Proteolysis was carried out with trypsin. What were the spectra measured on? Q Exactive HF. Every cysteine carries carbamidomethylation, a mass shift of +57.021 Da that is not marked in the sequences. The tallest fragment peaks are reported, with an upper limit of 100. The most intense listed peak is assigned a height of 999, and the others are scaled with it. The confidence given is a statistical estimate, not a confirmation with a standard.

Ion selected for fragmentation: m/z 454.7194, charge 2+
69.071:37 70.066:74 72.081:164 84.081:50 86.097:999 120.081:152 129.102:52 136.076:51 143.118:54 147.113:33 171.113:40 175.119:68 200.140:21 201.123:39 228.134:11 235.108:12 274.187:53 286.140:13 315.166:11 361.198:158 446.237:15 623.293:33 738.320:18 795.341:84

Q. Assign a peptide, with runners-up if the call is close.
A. IGDFDWR - very strong, 99%

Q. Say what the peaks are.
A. Imm-L/I (86.097) | y2 (361.198) | Imm-F (120.081) | y6 (795.341) | y1 (175.119) | a2 (143.118) | b2 (171.113) | y4 (623.293) | y5 (738.320) | b3 (286.140)

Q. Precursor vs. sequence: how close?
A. The theoretical m/z is 454.7167, which gives an error of +6.0 ppm.

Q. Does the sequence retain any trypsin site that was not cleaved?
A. No.

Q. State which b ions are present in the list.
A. b2 and b3.

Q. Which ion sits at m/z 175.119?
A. That peak, m/z 175.119, is y1: the last residue (R), charge 1+.